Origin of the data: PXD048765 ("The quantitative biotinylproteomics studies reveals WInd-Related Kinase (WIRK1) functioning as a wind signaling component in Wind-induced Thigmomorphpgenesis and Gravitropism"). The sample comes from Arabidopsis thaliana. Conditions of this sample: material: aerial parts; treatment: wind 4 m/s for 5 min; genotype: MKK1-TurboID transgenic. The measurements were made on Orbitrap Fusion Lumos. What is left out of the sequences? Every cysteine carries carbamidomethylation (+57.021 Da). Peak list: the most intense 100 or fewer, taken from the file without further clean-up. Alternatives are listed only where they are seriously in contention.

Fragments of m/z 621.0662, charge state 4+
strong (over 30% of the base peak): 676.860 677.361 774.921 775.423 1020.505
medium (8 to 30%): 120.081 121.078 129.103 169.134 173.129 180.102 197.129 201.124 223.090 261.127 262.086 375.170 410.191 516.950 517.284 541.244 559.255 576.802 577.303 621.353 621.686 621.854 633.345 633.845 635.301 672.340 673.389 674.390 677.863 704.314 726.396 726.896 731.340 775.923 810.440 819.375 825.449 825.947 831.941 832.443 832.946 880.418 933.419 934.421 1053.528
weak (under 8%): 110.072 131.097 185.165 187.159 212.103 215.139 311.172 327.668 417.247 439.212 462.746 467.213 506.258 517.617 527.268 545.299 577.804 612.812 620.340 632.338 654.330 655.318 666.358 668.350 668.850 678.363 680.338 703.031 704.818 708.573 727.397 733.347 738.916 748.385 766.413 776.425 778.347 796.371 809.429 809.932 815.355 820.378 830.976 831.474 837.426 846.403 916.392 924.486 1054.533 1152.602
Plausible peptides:
1. LM[Oxidation]NPSLM[Oxidation]NPVSLVENHPLCRK (confidence 99%)
Monoisotopic mass: 2480.2338 Da; Explained intensity: 68%; Bond coverage: 14 of 20; Protein's organism: Arabidopsis thaliana
Matched peaks: 110.072 immonium H, 129.103 y_1-H2O, 173.129 internal SL-CO, 197.129 b_2-CH4SO, 201.124 internal SL, 212.103 internal NP, 261.127 b_2, 262.086 internal M[Oxidation]N, 311.172 b_3-CH4SO, 375.170 b_3, 462.746 y_7^2, 516.950 y_13^3, 517.284 y_13^3 13C, 517.617 y_13^3 13C2, 527.268 y_8^2, 541.244 b_5-H2O, 559.255 b_5, 576.802 y_9^2, 577.303 y_9^2 13C, 577.804 y_9^2 13C2, 633.345 y_10^2, 633.845 y_10^2 13C, 654.330 b_6-H2O, 655.318 b_6-NH3, 668.350 y_11-NH3^2, 668.850 y_11-NH3^2 13C, 672.340 b_6, 673.389 y_5, 674.390 y_5 13C, 676.860 y_11^2, 677.361 y_11^2 13C, 677.863 y_11^2 13C2, 678.363 y_11^2 13C3, 703.031 y_18^3, 726.396 y_12^2, 726.896 y_12^2 13C, 727.397 y_12^2 13C2, 766.413 y_13-NH3^2, 774.921 y_13^2, 775.423 y_13^2 13C, 775.923 y_13^2 13C2, 776.425 y_13^2 13C3, 810.440 y_6, 819.375 b_7, 820.378 b_7 13C, 831.941 y_14^2, 832.443 y_14^2 13C, 832.946 y_14^2 13C2, 916.392 b_8-NH3, 924.486 y_7, 933.419 b_8, 934.421 b_8 13C, 1053.528 y_8, 1054.533 y_8 13C, 1152.602 y_9